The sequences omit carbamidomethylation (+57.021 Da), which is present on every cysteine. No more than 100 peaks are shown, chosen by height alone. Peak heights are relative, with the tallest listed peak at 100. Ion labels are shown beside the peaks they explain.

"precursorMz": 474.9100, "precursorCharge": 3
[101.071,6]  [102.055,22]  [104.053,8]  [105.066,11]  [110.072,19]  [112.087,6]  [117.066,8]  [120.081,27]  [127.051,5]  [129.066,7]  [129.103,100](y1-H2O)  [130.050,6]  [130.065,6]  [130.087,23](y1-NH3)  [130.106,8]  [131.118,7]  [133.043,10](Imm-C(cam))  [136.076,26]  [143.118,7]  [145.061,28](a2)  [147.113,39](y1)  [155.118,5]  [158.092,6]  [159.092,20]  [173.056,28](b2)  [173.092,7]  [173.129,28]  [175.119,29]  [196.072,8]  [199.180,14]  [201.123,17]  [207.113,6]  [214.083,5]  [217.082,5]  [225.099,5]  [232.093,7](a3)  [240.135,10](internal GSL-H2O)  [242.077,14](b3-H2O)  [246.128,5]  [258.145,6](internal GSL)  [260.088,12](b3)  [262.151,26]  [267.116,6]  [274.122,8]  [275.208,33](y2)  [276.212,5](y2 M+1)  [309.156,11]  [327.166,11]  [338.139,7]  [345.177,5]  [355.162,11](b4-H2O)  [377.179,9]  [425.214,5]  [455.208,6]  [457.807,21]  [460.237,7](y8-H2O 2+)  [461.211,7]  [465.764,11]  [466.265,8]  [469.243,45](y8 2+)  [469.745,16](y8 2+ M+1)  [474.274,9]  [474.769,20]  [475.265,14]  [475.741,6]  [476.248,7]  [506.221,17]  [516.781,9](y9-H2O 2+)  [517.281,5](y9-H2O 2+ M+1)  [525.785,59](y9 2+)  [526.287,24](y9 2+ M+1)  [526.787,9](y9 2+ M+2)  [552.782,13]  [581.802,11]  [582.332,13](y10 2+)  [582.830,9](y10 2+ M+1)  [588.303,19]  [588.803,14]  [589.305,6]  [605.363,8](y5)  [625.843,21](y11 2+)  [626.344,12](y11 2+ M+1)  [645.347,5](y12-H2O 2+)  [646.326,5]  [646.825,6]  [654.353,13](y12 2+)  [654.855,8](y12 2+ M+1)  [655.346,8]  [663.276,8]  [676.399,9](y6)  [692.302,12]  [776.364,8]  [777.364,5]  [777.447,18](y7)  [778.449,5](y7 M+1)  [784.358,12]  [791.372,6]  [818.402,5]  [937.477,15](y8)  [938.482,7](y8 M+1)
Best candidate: N[Deamidated]GSLICTASKDKK
Confidence in the match: fairly high
PTMs: deamidation on N1 | Calculated monoisotopic mass: 1421.7184 Da | Bonds covered: 10 of 12 | From protein: Coronin-1C (CORO1C, Q9ULV4) | Organism: Homo sapiens

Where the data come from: In terms of species, the sample is from Homo sapiens. The sample: strain: K562; material: nuclear fraction; extract: total protein; method: nanoLC-MS/MS Q Exactive Plus, data-dependent. The protein sample was treated with trypsin for digestion. Dissociation method: HCD.